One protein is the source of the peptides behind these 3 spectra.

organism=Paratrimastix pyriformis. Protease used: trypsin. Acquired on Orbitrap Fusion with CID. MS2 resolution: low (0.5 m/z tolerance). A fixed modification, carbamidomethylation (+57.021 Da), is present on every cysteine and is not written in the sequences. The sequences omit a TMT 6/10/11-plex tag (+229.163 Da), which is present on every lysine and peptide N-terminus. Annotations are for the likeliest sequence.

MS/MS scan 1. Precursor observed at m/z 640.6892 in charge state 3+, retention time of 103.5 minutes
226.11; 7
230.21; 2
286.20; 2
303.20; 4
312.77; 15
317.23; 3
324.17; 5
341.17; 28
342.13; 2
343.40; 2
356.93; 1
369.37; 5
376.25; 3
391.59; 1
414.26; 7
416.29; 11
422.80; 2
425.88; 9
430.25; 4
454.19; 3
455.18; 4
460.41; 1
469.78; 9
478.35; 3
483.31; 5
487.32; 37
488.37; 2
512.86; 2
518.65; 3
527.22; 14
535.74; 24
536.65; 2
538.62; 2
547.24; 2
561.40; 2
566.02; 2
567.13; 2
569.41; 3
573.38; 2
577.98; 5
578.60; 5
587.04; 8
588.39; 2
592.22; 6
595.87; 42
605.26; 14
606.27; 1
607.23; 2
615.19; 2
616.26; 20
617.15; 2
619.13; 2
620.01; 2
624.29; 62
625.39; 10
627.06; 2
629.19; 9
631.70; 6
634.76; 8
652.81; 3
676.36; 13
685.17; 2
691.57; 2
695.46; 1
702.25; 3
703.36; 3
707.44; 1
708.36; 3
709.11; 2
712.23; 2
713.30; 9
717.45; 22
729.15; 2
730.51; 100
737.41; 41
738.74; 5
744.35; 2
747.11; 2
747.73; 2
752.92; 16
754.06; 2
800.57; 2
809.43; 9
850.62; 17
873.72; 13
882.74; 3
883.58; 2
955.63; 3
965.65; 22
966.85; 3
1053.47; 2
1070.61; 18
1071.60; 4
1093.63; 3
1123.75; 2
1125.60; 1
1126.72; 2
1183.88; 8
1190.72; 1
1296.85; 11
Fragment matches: 730.51 b5; 624.29 y5; 595.87 y10^2; 737.41 y6; 487.32 y4 or b3; 535.74 b8^2 or y14^3; 717.45 y12^2 or b11^2; 965.65 y8; 616.26 b4; 1070.61 b8; 850.62 y7; 752.92 b12^2; 312.77 y5^2; 873.72 b14^2; 416.29 y3; 1296.85 b10; 625.39 y5 M+1; 425.88 y7^2; 713.30 b5-NH3; 809.43 b13^2 or b6-H2O; 1183.88 b9; 634.76 prec-H2O^3; 483.31 y8^2; 369.37 y6^2; 430.25 b2; 303.20 y2; 1071.60 b8 M+1; 955.63 b7; 1093.63 y9; 317.23 b1; 478.35 b7^2; 652.81 y11^2; 617.15 b4 M+1
Putative IDs:
1. SLGENPQDIIHAIQR: 99%

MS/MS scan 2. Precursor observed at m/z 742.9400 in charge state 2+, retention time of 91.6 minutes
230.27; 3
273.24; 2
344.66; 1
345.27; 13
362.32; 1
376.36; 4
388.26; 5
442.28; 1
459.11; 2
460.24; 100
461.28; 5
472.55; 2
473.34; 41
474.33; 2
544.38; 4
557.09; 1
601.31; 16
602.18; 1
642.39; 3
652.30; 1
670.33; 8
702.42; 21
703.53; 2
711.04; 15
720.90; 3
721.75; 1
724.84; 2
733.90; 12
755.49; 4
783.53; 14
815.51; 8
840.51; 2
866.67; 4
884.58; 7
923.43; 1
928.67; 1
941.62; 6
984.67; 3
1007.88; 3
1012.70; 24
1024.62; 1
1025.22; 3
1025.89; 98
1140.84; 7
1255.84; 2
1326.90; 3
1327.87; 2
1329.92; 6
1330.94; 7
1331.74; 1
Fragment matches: 460.24 b2; 1025.89 y8; 473.34 y2; 1012.70 b8; 702.42 y5; 601.31 y4; 783.53 b5; 345.27 b1; 733.90 prec-H2O^2; 815.51 y6; 670.33 b4; 1140.84 y9; 884.58 b6; 941.62 b7; 461.28 b2 M+1; 376.36 y1; 866.67 b6-H2O; 544.38 y3; 755.49 a5; 984.67 a8; 642.39 a4; 1007.88 y8-H2O; 474.33 y2 M+1; 703.53 y5 M+1; 442.28 b2-H2O; 602.18 y4 M+1
Putative IDs:
1. DDPLLTGAPK: 99%

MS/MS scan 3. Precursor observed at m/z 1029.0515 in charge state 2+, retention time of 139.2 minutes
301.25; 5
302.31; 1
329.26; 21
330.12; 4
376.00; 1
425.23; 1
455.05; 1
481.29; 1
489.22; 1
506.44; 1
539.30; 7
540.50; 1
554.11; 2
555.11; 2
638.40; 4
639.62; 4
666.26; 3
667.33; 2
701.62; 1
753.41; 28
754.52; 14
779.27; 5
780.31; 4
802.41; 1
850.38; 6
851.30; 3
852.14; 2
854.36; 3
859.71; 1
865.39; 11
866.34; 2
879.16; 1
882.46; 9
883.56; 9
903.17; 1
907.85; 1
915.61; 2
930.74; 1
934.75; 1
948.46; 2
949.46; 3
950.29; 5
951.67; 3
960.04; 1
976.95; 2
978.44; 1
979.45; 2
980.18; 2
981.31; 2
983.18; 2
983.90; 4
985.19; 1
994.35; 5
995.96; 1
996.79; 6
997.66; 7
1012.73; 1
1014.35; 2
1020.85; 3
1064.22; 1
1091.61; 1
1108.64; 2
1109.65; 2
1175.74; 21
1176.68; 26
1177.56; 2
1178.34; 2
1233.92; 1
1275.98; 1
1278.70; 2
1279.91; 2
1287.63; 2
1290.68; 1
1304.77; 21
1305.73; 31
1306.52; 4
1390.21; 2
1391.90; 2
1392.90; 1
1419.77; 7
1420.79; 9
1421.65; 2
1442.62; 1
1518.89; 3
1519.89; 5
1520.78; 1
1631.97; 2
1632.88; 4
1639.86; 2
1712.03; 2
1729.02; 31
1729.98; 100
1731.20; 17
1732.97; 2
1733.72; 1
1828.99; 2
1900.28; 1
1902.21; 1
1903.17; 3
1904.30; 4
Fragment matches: 1729.02 y15; 753.41 b5; 329.26 b1; 1175.74 y10; 1304.77 y11; 754.52 b5 M+1; 865.39 y15^2 or b6-NH3; 882.46 b6; 539.30 b3; 1419.77 y12; 850.38 y7; 301.25 a1; 779.27 y6; 638.40 b4; 951.67 a7; 949.46 y8; 854.36 a6; 666.26 y5; 851.30 y7 M+1; 979.45 b7; 1108.64 b8; 1287.63 y11-NH3; 1109.65 b8 M+1
Putative IDs:
1. VPLVDEPEVALCSPFR: 99%

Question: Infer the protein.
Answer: RING-type domain-containing protein (PAPYR_2627, A0ABQ8UUW8).